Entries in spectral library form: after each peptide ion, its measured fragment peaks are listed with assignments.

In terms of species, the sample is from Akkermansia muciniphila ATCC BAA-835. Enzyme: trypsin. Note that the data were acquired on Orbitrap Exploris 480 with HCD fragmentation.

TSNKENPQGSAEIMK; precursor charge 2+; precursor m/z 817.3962
(104.053,34) <immonium M>
(129.102,231) <y1-H2O>
(130.086,64) <y1-NH3>
(147.113,171) <y1>
(189.087,56) <b2>
(226.118,109) <PQ internal>
(243.145,131) <NK internal>
(260.142,34) <y2-H2O>
(278.153,285) <y2>
(303.131,34) <b3>
(313.151,34)
(372.188,40) <NKE internal>
(391.237,137) <y3>
(414.200,49) <b4-NH3>
(431.224,119) <b4>
(520.282,76) <y4>
(542.256,168) <b5-H2O>
(543.245,71) <b5-NH3>
(560.268,302) <b5>
(570.253,79) <PQGSAE internal>
(591.315,72) <y5>
(613.273,45) <b12-H2O^2>
(613.766,52) <b12-NH3^2>
(622.281,112) <b12^2>
(629.292,32)
(656.302,48) <b6-H2O>
(657.284,97) <b6-NH3>
(666.335,182) <y12^2>
(674.310,420) <b6>
(678.350,61) <y6>
(678.825,33) <b13^2>
(683.335,82)
(684.298,40)
(714.842,38) <y13-NH3^2>
(723.356,192) <y13^2>
(735.370,238) <y7>
(766.873,85) <y14^2>
(771.360,34) <b7>
(772.363,42)
(795.388,39)
(797.369,34)
(799.380,42)
(799.880,67)
(800.371,73)
(808.391,166) <p-H2O^2>
(808.884,372) <p-NH3^2>
(814.380,35)
(846.405,42) <y8-NH3>
(863.430,62) <y8>
(899.421,77) <b8>
(942.468,47) <y9-H2O>
(956.445,33) <b9>
(960.482,1000) <y9>
(1057.492,42) <y10-NH3>
(1074.524,506) <y10>
(1185.563,54) <y11-H2O>
(1186.549,35) <y11-NH3>
(1203.566,398) <y11>
(1226.529,46) <b12-NH3>
(1243.555,146) <b12>
(1331.669,54) <y12>
(1339.614,34) <b13-NH3>
(1356.639,104) <b13>
(1487.669,43) <b14>
Confidence in the match: confident, 99%

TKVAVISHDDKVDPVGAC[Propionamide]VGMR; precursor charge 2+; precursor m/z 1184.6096
(106.723,38)
(129.102,21)
(131.615,50)
(131.629,118)
(131.670,70)
(131.685,166)
(131.726,26)
(131.740,71)
(175.119,46) <y1>
(230.151,25) <b2>
(327.203,20)
(363.179,34) <y3>
(400.254,53) <b4>
(426.271,24)
(462.251,24) <y4>
(471.330,28) <a5>
(499.322,106) <b5>
(511.363,21)
(513.339,22)
(539.354,24)
(584.407,29)
(612.406,122) <b6>
(636.290,36) <y5>
(699.443,73) <b7>
(707.321,22) <y6>
(764.355,65) <y7>
(797.344,22)
(836.502,61) <b8>
(837.494,20)
(878.914,33) <y16^2>
(879.405,39)
(935.445,48) <y17^2>
(935.958,47)
(951.526,99) <b9>
(960.475,1000) <y9>
(984.969,66) <y18^2>
(985.491,49)
(1020.501,67) <y19^2>
(1021.009,105) <y19^2 M+1>
(1066.561,101) <b10>
(1070.030,38) <y20^2>
(1070.544,97)
(1075.505,134) <y10>
(1149.603,33)
(1154.576,26)
(1162.605,26)
(1163.102,51)
(1174.566,52) <y11>
(1175.600,148) <p-H2O^2>
(1176.102,278) <p-NH3^2>
(1194.646,47) <b11>
(1275.709,40) <b12-H2O>
(1293.716,37) <b12>
(1302.659,137) <y12>
(1408.742,460) <b13>
(1417.690,96) <y13>
(1418.674,66)
(1532.724,48) <y14>
(1533.719,53) <y14 M+1>
(1605.879,29)
(1669.773,70) <y15>
(1670.798,46)
(1756.827,108) <y16>
(1869.908,39) <y17>
Confidence in the match: probable, 90%

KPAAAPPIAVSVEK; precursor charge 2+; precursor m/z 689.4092
(129.102,453) <y1-H2O>
(130.086,44) <y1-NH3>
(141.102,42) <PA-CO internal>
(147.113,115) <y1>
(169.097,80) <PA internal>
(226.155,125) <b2>
(240.134,184) <PAA internal>
(242.150,92)
(258.144,87) <y2-H2O>
(262.152,76)
(276.155,94) <y2>
(279.181,68) <b3-H2O>
(283.177,49)
(297.192,77) <b3>
(311.171,229) <PAAA internal>
(368.229,104) <b4>
(375.224,44) <y3>
(391.192,50)
(409.251,43) <b9^2>
(439.266,393) <b5>
(440.275,40)
(458.783,39) <b10^2>
(462.256,117) <y4>
(470.280,98) <y9^2>
(478.302,57) <PPIAV internal>
(493.297,63) <b11-H2O^2>
(519.252,109)
(561.325,48) <y5>
(575.276,51)
(618.320,154)
(625.362,155) <y13^2>
(632.362,51) <y6>
(657.005,69)
(680.405,269) <p-H2O^2>
(681.394,54)
(717.393,38)
(746.456,57) <b8>
(760.393,54)
(774.411,159)
(775.414,202)
(793.447,52)
(817.495,83) <b9>
(831.430,53)
(842.500,86) <y8>
(864.410,65)
(879.456,84)
(916.566,72) <b10>
(920.957,125)
(939.551,1000) <y9>
(946.459,63)
(948.461,52)
(949.461,105)
(985.585,56) <b11-H2O>
(1003.597,60) <b11>
(1005.479,129)
(1006.481,357)
(1010.593,200) <y10>
(1081.626,160) <y11>
(1093.529,43)
(1102.661,76) <b12>
(1135.522,127)
(1152.661,227) <y12>
(1231.703,81) <b13>
(1249.714,229) <y13>
Confidence in the match: confident, 99%

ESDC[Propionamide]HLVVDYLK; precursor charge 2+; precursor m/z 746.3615
(110.071,169) <immonium H>
(129.102,424) <y1-H2O>
(130.086,242) <y1-NH3>
(136.076,366) <immonium Y>
(147.058,114)
(147.113,519) <y1>
(175.119,138)
(249.160,49)
(260.197,224) <y2>
(423.260,317) <y3>
(441.158,66)
(470.273,120)
(493.787,82) <y8^2>
(535.231,59) <b9^2>
(538.187,65)
(538.287,202) <y4>
(552.775,159)
(580.810,238) <y9^2>
(589.345,59)
(596.817,50)
(597.206,58)
(615.218,123) <a5>
(617.342,141)
(625.203,140) <b5-H2O>
(637.355,238) <y5>
(638.328,142) <y10^2>
(643.214,196) <b5>
(664.322,137)
(665.327,140)
(681.841,151) <y11^2>
(702.391,50)
(718.388,1000)
(728.322,182)
(728.857,63)
(729.356,72)
(736.426,335) <y6>
(736.865,150)
(737.353,841) <p-H2O^2>
(738.296,143)
(756.297,350) <b6>
(805.415,60)
(826.406,132)
(827.404,185)
(837.356,215) <b7-H2O>
(849.509,373) <y7>
(855.364,332) <b7>
(876.398,69)
(877.407,116)
(897.902,61)
(904.474,48)
(936.424,82) <b8-H2O>
(954.439,144) <b8>
(954.983,76)
(955.462,88)
(986.566,250) <y8>
(1051.452,243) <b9-H2O>
(1069.461,430) <b9>
(1087.502,55)
(1104.557,69)
(1160.616,53) <y9>
(1204.540,64)
(1214.522,104) <b10-H2O>
(1232.527,258) <b10>
(1345.604,89) <b11>
Confidence in the match: probable, 90%